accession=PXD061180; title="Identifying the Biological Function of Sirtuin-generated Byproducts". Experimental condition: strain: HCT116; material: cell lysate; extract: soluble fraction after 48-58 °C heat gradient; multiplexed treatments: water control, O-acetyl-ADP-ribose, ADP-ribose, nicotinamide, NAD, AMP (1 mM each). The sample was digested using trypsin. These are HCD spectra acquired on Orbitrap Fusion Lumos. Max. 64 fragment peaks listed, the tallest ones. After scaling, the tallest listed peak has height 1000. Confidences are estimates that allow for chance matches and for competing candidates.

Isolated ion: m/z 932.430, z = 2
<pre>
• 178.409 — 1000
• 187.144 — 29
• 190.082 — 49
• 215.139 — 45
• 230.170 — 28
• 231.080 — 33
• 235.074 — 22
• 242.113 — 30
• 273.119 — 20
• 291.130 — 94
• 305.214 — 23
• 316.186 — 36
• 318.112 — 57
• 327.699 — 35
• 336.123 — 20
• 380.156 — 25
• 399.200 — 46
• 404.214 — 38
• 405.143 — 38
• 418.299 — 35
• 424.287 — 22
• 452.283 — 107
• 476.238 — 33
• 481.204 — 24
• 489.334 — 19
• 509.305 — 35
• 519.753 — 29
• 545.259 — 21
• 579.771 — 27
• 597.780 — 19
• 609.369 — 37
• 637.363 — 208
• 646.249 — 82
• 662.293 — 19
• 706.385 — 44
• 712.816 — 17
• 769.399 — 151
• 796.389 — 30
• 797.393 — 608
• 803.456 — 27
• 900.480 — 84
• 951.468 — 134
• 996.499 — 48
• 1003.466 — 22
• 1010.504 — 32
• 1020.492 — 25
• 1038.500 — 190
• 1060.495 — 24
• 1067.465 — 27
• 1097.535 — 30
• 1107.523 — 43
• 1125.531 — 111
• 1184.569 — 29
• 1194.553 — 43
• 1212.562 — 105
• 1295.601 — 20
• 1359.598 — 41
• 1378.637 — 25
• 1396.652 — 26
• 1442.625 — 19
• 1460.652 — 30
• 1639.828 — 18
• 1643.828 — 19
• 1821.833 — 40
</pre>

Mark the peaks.
y2 190.082, y3 291.130, y4 404.214, y11 1067.465, b1 452.283, b2 509.305, b3 637.363, b4 797.393, b6 951.468, b7 1038.500, b8 1125.531, b9 1212.562, b10 1359.598, b11 1460.652, y3-H2O 273.119, y11-CH4SO 1003.466, b7-H2O 1020.492, b8-H2O 1107.523, b9-H2O 1194.553, b10-CH4SO 1295.601, b11-CH4SO 1396.652, b11-H2O 1442.625, a1 424.287, a3 609.369, a4 769.399, a7 1010.504, a8 1097.535, a9 1184.569, TL-CO internal 187.144, TL internal 215.139, SM[Oxidation] internal 235.074, PGS internal 242.113, TLT internal 316.186, SM[Oxidation]T-H2O internal 318.112, SM[Oxidation]T internal 336.123, cleaved tag 305.214

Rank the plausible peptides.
{"[TMTpro]-FGQC[Carbamidomethyl]PGSSSM[Oxidation]TLTGN": "99%"}

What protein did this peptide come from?
Protocadherin Fat 1 (FAT1, Q14517), residues 3823 to 3837.

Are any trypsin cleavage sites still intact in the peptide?
None present.

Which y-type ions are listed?
y2, y3, y4 and y11.

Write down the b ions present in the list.
b1, b2, b3, b4, b6, b7, b8, b9, b10 and b11.